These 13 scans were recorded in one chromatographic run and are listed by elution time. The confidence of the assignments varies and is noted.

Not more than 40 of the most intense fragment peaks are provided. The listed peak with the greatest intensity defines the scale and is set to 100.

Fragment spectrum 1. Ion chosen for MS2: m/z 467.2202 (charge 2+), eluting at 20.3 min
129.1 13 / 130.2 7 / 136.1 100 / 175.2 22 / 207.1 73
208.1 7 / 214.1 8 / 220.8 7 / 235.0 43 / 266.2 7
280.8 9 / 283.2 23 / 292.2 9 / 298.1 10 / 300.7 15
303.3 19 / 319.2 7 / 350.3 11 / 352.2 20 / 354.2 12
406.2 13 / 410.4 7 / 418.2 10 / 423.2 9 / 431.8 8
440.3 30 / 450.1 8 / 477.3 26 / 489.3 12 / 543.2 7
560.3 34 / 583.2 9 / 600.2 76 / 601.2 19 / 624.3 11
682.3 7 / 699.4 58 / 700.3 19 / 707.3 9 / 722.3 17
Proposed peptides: {"AYVC[+57.0215]HQR": "near certain, 99%"}
Elemental formula: C39H60N14O11S
Monoisotopic mass: 932.4287 Da
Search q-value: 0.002
Protein's organism: Homo sapiens
Annotation: [(136.1, "imm. Y"), (600.2, "y4"), (207.1, "a2"), (699.4, "y5"), (235.0, "b2"), (440.3, "y3"), (175.2, "y1"), (601.2, "y4+i"), (700.3, "y5+i"), (303.3, "y2"), (300.7, "y4(2+)"), (350.3, "y5(2+)"), (583.2, "y4-NH3"), (431.8, "y6(2+)"), (682.3, "y5-NH3")]

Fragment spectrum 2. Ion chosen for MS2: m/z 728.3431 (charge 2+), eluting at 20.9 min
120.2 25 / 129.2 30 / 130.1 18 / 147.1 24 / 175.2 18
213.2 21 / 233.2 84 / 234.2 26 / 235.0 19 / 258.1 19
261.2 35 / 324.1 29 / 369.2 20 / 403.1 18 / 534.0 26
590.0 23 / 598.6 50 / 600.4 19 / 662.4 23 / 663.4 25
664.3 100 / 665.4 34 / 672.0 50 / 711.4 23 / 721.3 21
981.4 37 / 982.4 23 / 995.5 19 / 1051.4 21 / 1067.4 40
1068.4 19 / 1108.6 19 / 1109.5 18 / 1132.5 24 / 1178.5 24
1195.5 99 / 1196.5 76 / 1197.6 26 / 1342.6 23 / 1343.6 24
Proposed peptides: {"IFSGSSHQDLSQK plus a sodium ion in place of a proton (+21.982 Da), site not determined": "very likely, 90%"}
Annotation: [(1195.5, "y11"), (233.2, "a2"), (1196.5, "y11+i"), (598.6, "y11(2+)"), (672.0, "y12(2+)"), (981.4, "b9"), (261.2, "b2"), (129.2, "y1-H2O"), (120.2, "imm. F"), (1178.5, "y11-NH3"), (147.1, "y1"), (982.4, "b9+i"), (1342.6, "y12"), (1051.4, "y9"), (258.1, "y2-NH3"), (1108.6, "y10")]

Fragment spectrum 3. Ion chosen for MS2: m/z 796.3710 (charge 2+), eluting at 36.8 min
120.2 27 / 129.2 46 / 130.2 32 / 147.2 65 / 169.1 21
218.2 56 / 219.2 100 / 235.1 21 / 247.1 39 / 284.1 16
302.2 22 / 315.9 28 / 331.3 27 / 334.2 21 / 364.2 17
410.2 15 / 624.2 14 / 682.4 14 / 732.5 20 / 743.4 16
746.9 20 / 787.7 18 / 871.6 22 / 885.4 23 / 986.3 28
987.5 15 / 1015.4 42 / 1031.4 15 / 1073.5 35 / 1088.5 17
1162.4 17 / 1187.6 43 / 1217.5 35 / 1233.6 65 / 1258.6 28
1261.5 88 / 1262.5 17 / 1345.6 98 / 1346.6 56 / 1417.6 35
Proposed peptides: {"VFSANSTAAC[+57.0215]TELAK, carrying a sodium ion in place of a proton (+21.982 Da) at an undetermined site": "very likely, 90%"}
Protein's organism: Homo sapiens
Annotation: [(219.2, "a2"), (1345.6, "y13"), (1261.5, "b12"), (147.2, "y1"), (1346.6, "y13+i"), (218.2, "y2"), (129.2, "y1-H2O"), (1187.6, "y11"), (247.1, "b2"), (1073.5, "y10"), (986.3, "y9"), (1258.6, "y12"), (331.3, "y3"), (120.2, "imm. F"), (885.4, "y8"), (334.2, "b3"), (746.9, "y14(2+)"), (1262.5, "b12+i"), (743.4, "y6"), (987.5, "y9+i")]

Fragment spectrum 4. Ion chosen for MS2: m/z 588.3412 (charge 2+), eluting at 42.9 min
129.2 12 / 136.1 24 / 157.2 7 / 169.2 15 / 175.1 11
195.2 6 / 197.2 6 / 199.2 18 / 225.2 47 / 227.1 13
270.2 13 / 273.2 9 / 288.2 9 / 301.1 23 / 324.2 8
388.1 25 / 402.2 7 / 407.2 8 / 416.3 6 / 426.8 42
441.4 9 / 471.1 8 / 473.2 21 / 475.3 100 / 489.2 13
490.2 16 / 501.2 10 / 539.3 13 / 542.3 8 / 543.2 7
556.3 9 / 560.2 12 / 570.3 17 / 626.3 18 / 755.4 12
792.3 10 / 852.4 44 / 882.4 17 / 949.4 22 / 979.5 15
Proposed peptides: {"LLPPESPGPLR": "near certain, 99%"}
Elemental formula: C54H90N14O15
Monoisotopic mass: 1174.6710 Da
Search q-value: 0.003
Protein's organism: Homo sapiens
Annotation: [(475.3, "y9(2+)"), (852.4, "y8"), (426.8, "y8(2+)"), (949.4, "y9"), (626.3, "y6"), (199.2, "a2"), (227.1, "b2"), (270.2, "y2-H2O or y5(2+)"), (539.3, "y5"), (755.4, "y7"), (175.1, "y1"), (288.2, "y2"), (324.2, "b3"), (157.2, "y1-H2O")]

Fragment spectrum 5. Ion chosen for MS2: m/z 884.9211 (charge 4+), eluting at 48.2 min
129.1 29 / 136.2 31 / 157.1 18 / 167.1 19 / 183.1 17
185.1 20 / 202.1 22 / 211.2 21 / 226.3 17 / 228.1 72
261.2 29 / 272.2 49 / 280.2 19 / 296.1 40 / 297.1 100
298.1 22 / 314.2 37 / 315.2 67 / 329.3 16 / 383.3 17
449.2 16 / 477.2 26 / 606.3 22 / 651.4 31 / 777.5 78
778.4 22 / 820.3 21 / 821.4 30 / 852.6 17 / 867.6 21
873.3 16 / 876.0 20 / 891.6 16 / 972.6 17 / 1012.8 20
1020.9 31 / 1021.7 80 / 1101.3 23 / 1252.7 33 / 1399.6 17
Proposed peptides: {"LNSLPSEYESGSAC[+57.0215]PAQTVHYRPIN[+0.9840]LSSSENK": "long shot, 25%", "LNSLPSEYESGSAC[+57.0215]PAQTVHYRPINLSSSENK picked at isotope +1": "long shot, 10%", "something unlisted": "likely, 65%"}
Annotation (first sequence): [(297.1, "b3-H2O"), (1021.7, "y18(2+)"), (228.1, "b2"), (315.2, "b3"), (1252.7, "y23(2+)"), (1020.9, "b28(3+)"), (651.4, "y6"), (136.2, "imm. Y"), (129.1, "y1-H2O"), (261.2, "y2"), (477.2, "y4"), (1101.3, "y19(2+)"), (211.2, "b2-NH3"), (1012.8, "y18-H2O(2+)")]

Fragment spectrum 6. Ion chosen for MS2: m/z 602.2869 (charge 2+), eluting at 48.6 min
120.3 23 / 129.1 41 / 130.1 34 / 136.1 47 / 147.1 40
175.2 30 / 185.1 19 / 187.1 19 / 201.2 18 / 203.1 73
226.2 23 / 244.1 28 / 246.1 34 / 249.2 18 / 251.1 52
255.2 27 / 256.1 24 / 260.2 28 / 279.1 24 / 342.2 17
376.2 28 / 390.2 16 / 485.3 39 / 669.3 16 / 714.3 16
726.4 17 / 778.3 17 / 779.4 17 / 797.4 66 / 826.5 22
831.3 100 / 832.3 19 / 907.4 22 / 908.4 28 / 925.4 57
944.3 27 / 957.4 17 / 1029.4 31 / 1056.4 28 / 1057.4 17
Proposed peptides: {"FMQASEDLLK + a sodium ion in place of a proton (+21.982 Da) (site open)": "very likely, 90%"}
Annotation: [(831.3, "b7"), (797.4, "y7"), (925.4, "y8"), (251.1, "a2"), (129.1, "y1-H2O"), (147.1, "y1"), (1056.4, "y9"), (260.2, "y2"), (908.4, "y8-NH3"), (944.3, "b8"), (279.1, "b2"), (907.4, "y8-H2O"), (832.3, "b7+i"), (726.4, "y6"), (390.2, "b3-NH3 or y7-H2O(2+)")]

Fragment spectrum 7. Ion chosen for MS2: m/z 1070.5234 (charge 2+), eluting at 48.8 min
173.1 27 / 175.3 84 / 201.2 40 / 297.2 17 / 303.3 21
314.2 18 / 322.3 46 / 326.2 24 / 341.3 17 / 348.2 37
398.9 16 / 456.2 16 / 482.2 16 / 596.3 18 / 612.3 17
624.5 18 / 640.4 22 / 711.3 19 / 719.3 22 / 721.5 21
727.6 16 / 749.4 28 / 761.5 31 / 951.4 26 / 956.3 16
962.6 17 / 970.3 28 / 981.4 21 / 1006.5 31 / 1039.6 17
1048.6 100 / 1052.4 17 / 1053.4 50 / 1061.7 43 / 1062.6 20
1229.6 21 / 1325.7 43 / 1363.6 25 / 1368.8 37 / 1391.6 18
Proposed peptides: {"TVFVGNHPVSETEAYIAQR plus a sodium ion in place of a proton (+21.982 Da), site not determined": "toss-up, 40%", "something unlisted": "toss-up, 60%"}
Annotation: [(175.3, "y1"), (1061.7, "prec-H2O(2+)"), (201.2, "b2"), (348.2, "b3"), (173.1, "a2"), (951.4, "y8 or b9"), (303.3, "y2"), (721.5, "y6")]

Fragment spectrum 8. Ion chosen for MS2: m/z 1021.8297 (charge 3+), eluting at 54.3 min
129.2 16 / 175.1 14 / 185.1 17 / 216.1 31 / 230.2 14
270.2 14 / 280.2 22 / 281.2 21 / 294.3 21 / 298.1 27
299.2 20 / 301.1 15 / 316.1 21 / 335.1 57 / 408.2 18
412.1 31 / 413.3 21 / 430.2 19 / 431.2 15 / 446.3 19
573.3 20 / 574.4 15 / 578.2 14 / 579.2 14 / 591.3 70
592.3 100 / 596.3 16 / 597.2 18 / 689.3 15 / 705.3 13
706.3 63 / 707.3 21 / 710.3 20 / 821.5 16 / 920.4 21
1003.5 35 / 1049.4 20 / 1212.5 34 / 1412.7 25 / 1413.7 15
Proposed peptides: {"NTALETLHQNSITQVSIYEVDKQDC[+57.0215]R picked at isotope +1": "likely, 80%", "something unlisted": "long shot, 20%"}
Annotation: [(706.3, "y5"), (335.1, "y2"), (1212.5, "y9"), (216.1, "b2"), (1412.7, "y11"), (707.3, "y5+i"), (920.4, "y7"), (1049.4, "y8"), (1413.7, "y11+i"), (689.3, "y5-NH3"), (270.2, "b3-NH3"), (578.2, "y4"), (175.1, "y1")]

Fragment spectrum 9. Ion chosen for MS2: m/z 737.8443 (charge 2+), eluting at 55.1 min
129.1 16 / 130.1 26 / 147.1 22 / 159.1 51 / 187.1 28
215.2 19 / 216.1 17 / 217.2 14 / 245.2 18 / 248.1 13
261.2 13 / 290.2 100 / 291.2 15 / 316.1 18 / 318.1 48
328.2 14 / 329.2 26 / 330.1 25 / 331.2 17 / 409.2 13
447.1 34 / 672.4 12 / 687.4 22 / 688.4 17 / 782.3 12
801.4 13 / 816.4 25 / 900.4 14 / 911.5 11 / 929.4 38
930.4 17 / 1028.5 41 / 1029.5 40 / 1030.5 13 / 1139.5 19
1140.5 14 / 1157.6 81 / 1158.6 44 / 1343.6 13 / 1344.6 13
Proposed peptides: {"MWEVLESTTQTK and a sodium ion in place of a proton (+21.982 Da), position not fixed by the fragments": "very likely, 90%"}
Protein's organism: Homo sapiens
Annotation: [(290.2, "a2"), (1157.6, "y10"), (159.1, "imm. W"), (318.1, "b2"), (1158.6, "y10+i"), (1028.5, "y9"), (929.4, "y8"), (447.1, "b3"), (130.1, "y1-NH3"), (816.4, "y7"), (147.1, "y1"), (1139.5, "y10-H2O"), (930.4, "y8+i"), (129.1, "y1-H2O"), (1344.6, "y11+i"), (1343.6, "y11"), (248.1, "y2"), (672.4, "y11(2+)"), (782.3, "a6"), (911.5, "y8-H2O")]

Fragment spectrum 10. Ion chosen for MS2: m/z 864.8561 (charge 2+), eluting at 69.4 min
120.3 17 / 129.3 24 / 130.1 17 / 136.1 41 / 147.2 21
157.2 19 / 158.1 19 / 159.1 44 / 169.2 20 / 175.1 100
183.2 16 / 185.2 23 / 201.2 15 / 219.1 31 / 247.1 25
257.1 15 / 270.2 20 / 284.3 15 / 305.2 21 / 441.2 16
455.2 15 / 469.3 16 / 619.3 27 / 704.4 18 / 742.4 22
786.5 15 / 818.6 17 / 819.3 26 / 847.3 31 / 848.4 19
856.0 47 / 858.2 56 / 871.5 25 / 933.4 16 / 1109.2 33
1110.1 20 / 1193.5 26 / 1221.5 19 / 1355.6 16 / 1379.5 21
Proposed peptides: {"VFAEC[+57.0215]NDESFWFR with a sodium ion in place of a proton (+21.982 Da) (unlocalised)": "very likely, 90%"}
Protein's organism: Homo sapiens
Annotation: [(175.1, "y1"), (858.2, "b7"), (856.0, "prec-H2O(2+)"), (159.1, "imm. W"), (219.1, "a2"), (1193.5, "a10"), (247.1, "b2"), (871.5, "y6"), (742.4, "y5"), (305.2, "y2-NH3"), (157.2, "y1-H2O"), (1221.5, "b10"), (120.3, "imm. F"), (441.2, "a4"), (469.3, "b4")]

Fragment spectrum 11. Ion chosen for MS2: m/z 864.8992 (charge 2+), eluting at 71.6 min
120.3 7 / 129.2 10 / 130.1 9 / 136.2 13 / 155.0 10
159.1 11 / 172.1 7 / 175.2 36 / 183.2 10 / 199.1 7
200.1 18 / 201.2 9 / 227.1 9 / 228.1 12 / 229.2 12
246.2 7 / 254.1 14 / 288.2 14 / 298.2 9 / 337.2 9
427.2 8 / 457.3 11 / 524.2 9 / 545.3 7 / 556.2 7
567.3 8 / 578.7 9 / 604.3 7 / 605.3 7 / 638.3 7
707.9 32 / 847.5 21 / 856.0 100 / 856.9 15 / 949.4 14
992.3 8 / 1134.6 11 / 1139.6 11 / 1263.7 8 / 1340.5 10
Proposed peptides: {"QADEEFQILANSWR with a sodium ion in place of a proton (+21.982 Da) (unlocalised)": "toss-up, 40%", "NSRVVC[+57.0215]GM[+15.9949]FGFPGER": "long shot, 10%", "something unlisted": "toss-up, 50%"}
More than one peptide fits the precursor and some of the fragments.
Annotation (first sequence): [(856.0, "prec-H2O(2+)"), (175.2, "y1"), (200.1, "b2"), (1139.6, "a10"), (159.1, "imm. W"), (1134.6, "y9"), (183.2, "b2-NH3"), (337.2, "b3"), (567.3, "a5"), (545.3, "y4-NH3"), (172.1, "a2"), (120.3, "imm. F")]

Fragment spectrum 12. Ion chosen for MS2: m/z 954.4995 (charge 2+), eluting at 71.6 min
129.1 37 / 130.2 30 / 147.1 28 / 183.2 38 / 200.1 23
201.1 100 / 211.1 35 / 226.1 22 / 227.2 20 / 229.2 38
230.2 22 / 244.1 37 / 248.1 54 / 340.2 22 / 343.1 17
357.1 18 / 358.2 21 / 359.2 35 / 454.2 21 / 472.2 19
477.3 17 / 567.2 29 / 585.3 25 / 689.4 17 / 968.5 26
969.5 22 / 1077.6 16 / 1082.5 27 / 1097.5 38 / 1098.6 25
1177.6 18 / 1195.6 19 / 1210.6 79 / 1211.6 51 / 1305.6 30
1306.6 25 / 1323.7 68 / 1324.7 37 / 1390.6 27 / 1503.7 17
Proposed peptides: {"EVENLILENTQLLETK plus a sodium ion in place of a proton (+21.982 Da), site not determined": "very likely, 90%"}
Protein's organism: Homo sapiens
Annotation: [(201.1, "a2"), (1210.6, "y10"), (1323.7, "y11"), (248.1, "y2"), (1211.6, "y10+i"), (229.2, "b2"), (1097.5, "y9"), (1324.7, "y11+i"), (129.1, "y1-H2O"), (211.1, "b2-H2O"), (359.2, "y3-H2O"), (1305.6, "b11"), (567.2, "b5-H2O"), (147.1, "y1"), (1098.6, "y9+i"), (1306.6, "b11+i"), (585.3, "b5"), (340.2, "b3-H2O"), (358.2, "b3"), (454.2, "b4-H2O"), (472.2, "b4"), (1177.6, "b10")]

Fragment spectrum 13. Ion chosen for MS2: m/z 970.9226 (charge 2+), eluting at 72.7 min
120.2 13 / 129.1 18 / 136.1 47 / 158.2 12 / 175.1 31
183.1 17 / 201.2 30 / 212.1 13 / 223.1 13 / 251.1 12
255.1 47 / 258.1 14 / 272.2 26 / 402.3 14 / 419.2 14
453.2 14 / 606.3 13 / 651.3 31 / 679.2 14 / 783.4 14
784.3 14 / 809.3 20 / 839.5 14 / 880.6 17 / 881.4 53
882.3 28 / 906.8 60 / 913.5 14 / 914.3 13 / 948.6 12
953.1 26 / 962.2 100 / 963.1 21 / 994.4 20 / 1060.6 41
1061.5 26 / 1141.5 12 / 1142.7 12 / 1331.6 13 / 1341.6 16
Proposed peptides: {"EVQGNESDLFMSYFPR with a sodium ion in place of a proton (+21.982 Da); the site is not settled": "very likely, 90%"}
Protein's organism: Homo sapiens
Annotation: [(962.2, "prec-H2O(2+)"), (881.4, "b8"), (255.1, "y2-NH3"), (136.1, "imm. Y"), (1060.6, "y8"), (651.3, "a6"), (175.1, "y1"), (882.3, "b8+i"), (272.2, "y2"), (1061.5, "y8+i"), (994.4, "b9"), (1341.6, "b12-H2O"), (679.2, "b6"), (419.2, "b4-NH3 or y3"), (402.3, "y3-NH3"), (783.4, "y6-NH3"), (223.1, "a2"), (120.2, "imm. F"), (1331.6, "a12"), (251.1, "b2"), (1141.5, "b10"), (158.2, "y1-NH3")]

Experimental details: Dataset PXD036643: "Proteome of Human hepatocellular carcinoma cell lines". This one is from Homo sapiens. Sample details: run type: fraction series; strain: HCCLM3; material: cultured cells; health: hepatocellular carcinoma; medium: DMEM with 10% fetal bovine serum; extract: whole-cell lysate tryptic peptides, high-pH reversed-phase fractionated; fraction: 4. Digestion: trypsin. Mass spectrometer Q Exactive HF, fragmentation HCD. Low-resolution MS/MS; allow 0.5 m/z on fragment masses.